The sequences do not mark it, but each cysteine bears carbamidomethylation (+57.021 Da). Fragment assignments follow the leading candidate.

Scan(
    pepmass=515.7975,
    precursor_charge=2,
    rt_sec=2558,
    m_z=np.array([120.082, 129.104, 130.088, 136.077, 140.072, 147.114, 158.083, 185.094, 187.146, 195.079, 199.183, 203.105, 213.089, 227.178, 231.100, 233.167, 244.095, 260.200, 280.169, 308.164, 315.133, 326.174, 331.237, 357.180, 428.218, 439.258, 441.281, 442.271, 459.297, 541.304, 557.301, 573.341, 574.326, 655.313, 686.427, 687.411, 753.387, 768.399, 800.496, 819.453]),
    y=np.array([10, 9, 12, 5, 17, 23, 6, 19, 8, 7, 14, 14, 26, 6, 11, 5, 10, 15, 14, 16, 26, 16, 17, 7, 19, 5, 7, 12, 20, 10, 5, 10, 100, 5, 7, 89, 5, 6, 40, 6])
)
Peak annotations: 129.104 is y1-18, 130.088 is y1-17, 147.114 is y1, 199.183 is LL-28 internal, 203.105 is a2, 213.089 is b2-18, 227.178 is LL internal, 231.100 is b2, 244.095 is N(+0.98)Q internal, 260.200 is y2, 315.133 is N(+0.98)QA internal, 326.174 is b3-18, 331.237 is y3, 357.180 is LN(+0.98)Q internal, 428.218 is LN(+0.98)QA internal, 439.258 is b4-18, 442.271 is y4-17, 459.297 is y4, 557.301 is y5-17, 574.326 is y5, 687.411 is y6, 753.387 is b7-18, 800.496 is y7
Candidate: ETLLN(+0.98)QAIK
Match confidence: near certain
PTMs: deamidation on N5; Calculated mass: 1029.5706 Da; Bond coverage: 7 of 8; Source protein: Probable E3 ubiquitin-protein ligase TRIML2 (TRIML2, Q8N7C3); Location: 138-146; Organism: Homo sapiens; Residues the ladder does not order: E1-T2

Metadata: Sample from Homo sapiens. Peptides were generated by digestion with trypsin. The technique used to fragment the peptides was HCD.